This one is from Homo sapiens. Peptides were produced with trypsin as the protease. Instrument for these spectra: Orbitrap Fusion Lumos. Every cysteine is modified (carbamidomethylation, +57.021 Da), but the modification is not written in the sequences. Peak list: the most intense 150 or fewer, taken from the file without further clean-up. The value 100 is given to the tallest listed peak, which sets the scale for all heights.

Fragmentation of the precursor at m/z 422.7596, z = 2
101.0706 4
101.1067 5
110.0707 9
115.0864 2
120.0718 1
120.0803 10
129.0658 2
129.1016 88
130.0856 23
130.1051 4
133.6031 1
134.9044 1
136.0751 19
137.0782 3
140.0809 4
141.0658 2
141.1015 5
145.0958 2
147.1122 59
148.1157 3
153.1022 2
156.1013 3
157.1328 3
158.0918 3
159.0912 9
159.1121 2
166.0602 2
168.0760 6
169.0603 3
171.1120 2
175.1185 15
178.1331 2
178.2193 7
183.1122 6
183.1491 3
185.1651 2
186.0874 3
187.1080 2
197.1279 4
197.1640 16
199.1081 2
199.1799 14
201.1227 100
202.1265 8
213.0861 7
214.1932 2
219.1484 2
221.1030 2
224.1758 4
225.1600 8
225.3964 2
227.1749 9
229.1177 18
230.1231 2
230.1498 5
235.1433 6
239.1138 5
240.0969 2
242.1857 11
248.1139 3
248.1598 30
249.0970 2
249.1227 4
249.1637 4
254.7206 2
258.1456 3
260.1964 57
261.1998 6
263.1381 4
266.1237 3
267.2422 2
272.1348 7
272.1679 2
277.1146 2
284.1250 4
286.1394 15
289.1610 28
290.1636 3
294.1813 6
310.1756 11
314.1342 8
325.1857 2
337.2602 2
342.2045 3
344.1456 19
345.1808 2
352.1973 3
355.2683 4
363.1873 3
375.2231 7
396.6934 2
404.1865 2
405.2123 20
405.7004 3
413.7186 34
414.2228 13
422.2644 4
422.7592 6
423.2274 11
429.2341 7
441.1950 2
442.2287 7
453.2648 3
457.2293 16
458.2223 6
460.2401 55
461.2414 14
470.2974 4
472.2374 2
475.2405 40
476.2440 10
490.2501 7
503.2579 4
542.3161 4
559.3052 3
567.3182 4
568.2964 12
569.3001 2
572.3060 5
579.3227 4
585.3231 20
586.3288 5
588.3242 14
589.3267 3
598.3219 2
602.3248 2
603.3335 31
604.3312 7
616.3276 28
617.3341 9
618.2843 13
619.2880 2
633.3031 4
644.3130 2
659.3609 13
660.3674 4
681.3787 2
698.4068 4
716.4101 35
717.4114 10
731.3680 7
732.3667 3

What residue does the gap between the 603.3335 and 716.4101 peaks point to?
The two peaks differ by 113.0766; this matches leucine or isoleucine (L/I), residue mass 113.0841.

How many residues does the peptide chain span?
7 residues long.

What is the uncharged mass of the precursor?
Computed: 843.505 Da. Method: (m/z − 1.00728) × 2.

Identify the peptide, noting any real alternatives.
KLLDDIK (firm)

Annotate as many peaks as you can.
101.1067	a1
129.1016	y1-H2O
130.0856	y1-NH3
130.1051	y1-H2O isotope
147.1122	y1
148.1157	y1 isotope
214.1932	a2
224.1758	b2-H2O
225.1600	b2-NH3
242.1857	b2
260.1964	y2
261.1998	y2 isotope
337.2602	b3-H2O
342.2045	internal LLD
344.1456	internal LDD
355.2683	b3
375.2231	y3
422.7592	precursor 2+
453.2648	b4-NH3
457.2293	internal LLDD
470.2974	b4
472.2374	y4-H2O
490.2501	y4
567.3182	b5-H2O
568.2964	b5-NH3
569.3001	b5-NH3 isotope
585.3231	b5
586.3288	b5 isotope
603.3335	y5
604.3312	y5 isotope
681.3787	b6-NH3
698.4068	b6
716.4101	y6
717.4114	y6 isotope
Likely co-fragmented peptide: DLGVPDTK (2+), giving b2 229.1177, y2 248.1598, b3 286.1394, y3 363.1873, y4 460.2401, y5 559.3052, y6 616.3276